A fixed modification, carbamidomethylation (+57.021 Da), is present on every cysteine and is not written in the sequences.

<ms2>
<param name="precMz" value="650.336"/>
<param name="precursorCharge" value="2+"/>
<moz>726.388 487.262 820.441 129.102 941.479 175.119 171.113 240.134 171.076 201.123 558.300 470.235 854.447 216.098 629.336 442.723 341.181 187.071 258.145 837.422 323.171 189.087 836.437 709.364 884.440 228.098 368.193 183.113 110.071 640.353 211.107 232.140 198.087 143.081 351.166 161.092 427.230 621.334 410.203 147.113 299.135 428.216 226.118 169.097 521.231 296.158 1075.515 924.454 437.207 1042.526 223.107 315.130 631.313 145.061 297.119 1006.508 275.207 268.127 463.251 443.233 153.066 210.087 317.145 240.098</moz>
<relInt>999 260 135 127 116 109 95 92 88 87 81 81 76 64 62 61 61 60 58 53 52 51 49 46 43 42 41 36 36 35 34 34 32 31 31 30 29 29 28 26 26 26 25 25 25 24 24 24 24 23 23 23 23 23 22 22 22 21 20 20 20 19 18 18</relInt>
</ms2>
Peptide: LGSTSQPAAPSQR
Probability: 99%
PTMs: none
Molecular formula: C53H90N18O20
Calculated mass: 1298.6579 Da
Intensity explained: 68%
Cleavages seen: 9 of 12
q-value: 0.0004
Precursor neutral mass: 1298.657 Da
Peak annotations: 143.081 AA internal | 145.061 GS internal | 161.092 ST-CO internal | 169.097 PA internal | 171.076 ST-H2O internal | 171.113 b2+ | 175.119 y1+ | 189.087 ST internal | 198.087 SQ-H2O internal | 216.098 SQ internal | 226.118 QP internal | 240.134 b3-H2O+ | 258.145 b3+ | 299.135 TSQ-H2O internal | 317.145 TSQ internal | 341.181 b4-H2O+ | 368.193 QPAA internal | 428.216 b5-H2O+ | 470.235 y4-NH3+ | 487.262 y4+ | 558.300 y5+ | 629.336 y6+ | 709.364 y7-NH3+ | 726.388 y7+ | 836.437 y8-H2O+ | 837.422 y8-NH3+ | 854.447 y8+ | 924.454 y9-NH3+ | 941.479 y9+ | 1042.526 y10+

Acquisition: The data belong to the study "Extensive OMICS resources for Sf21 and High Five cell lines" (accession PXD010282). The study's record names Spodoptera frugiperda and Trichoplusia ni. Recorded for this sample: strain: Sf21; material: cells; extract: tryptic peptides, high pH reversed-phase prefractionated; method: MaxQuant Andromeda peak list, HCD FTMS. For digestion, trypsin was used. The peak lists were processed by MaxQuant, which moves fragments of known charge to their 1+ m/z.